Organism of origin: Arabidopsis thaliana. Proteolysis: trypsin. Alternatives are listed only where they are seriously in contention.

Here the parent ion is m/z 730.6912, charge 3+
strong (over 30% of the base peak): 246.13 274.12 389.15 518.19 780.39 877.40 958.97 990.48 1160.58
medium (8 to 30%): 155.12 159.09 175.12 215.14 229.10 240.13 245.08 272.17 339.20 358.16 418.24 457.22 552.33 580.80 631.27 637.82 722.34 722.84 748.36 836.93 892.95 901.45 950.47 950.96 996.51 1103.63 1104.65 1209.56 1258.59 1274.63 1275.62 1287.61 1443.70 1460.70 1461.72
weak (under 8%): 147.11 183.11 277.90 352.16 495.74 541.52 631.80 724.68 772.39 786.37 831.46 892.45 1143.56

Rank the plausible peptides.
C(+57.02)LDEIVWNGLLENTDKDR (0.99)

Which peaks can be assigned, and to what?
mz,ion
246.13,a2
958.97,y16(2+)
780.39,y13(2+)
274.12,b2
990.48,y8
389.15,b3
877.40,y7
518.19,b4
1160.58,y10
836.93,y14(2+)
358.16,internal LDE
175.12,y1
245.08,internal DE
1460.70,y12
748.36,y6
1274.63,y11
418.24,y3
637.82,y11(2+)
457.22,internal DEIV
631.27,b5
159.09,Imm-W
901.45,y15(2+)
722.84,y12-NH3(2+) iso1
722.34,y12-NH3(2+)
950.96,b16(2+)
1443.70,y12-NH3
580.80,y10(2+)
892.95,y15-NH3(2+)
1143.56,y10-NH3
724.68,precursor-H2O(3+)
495.74,y8(2+)
892.45,y15-H2O(2+)

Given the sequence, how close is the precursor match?
Calc. m/z 730.6880, error +4.3 ppm.